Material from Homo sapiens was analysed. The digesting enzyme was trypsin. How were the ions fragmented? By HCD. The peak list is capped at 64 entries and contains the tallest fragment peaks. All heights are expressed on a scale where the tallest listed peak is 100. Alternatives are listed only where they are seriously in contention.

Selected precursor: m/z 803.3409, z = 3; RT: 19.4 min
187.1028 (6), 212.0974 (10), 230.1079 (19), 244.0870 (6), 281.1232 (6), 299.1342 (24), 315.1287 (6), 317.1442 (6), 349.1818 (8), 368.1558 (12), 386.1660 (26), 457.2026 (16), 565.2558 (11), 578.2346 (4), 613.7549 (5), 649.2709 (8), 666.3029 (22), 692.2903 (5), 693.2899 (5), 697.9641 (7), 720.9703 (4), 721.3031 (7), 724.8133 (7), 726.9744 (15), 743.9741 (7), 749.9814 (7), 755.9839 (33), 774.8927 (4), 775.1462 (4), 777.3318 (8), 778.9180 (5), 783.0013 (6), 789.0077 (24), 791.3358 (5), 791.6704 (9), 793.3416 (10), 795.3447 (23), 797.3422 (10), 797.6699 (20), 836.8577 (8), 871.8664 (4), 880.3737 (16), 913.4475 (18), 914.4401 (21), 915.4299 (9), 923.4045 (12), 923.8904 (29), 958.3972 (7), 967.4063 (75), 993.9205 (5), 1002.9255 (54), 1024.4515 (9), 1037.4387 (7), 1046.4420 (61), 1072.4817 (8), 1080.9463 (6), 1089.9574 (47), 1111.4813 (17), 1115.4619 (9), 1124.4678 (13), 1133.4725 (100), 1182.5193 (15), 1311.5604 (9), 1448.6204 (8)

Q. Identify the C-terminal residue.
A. The residue is arginine (R).

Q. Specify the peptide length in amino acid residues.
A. 23 residues.

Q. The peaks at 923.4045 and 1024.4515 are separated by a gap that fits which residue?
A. A residue mass of 101.0477, that of threonine (T), matches the observed gap of 101.0470.

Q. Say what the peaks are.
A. 299.1342 [b3-H2O], 317.1442 [b3], 349.1818 [y3], 386.1660 [b4-H2O], 457.2026 [b5-H2O], 565.2558 [y5], 613.7549 [b12 2+], 649.2709 [b7], 666.3029 [y6], 697.9641 [y20 3+], 724.8133 [y13 2+], 726.9744 [y21 3+], 755.9839 [y22 3+], 777.3318 [y7-H2O], 793.3416 [y14 2+], 795.3447 [y7], 797.3422 [precursor-H2O 3+], 797.6699 [precursor-NH3 3+], 836.8577 [y15 2+], 871.8664 [b17 2+], 880.3737 [y16 2+], 923.4045 [y8], 923.8904 [y17 2+], 958.3972 [y18-H2O 2+], 967.4063 [y18 2+], 993.9205 [y19-H2O 2+], 1002.9255 [y19 2+], 1024.4515 [y9], 1037.4387 [y20-H2O 2+], 1046.4420 [y20 2+], 1080.9463 [y21-H2O 2+], 1089.9574 [y21 2+], 1111.4813 [y10], 1124.4678 [y22-H2O 2+], 1133.4725 [y22 2+], 1182.5193 [y11], 1311.5604 [y12], 1448.6204 [y13]

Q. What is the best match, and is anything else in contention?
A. (carb)-VSSSASSSSHHEASTQETSESSR
Confidence: 0.99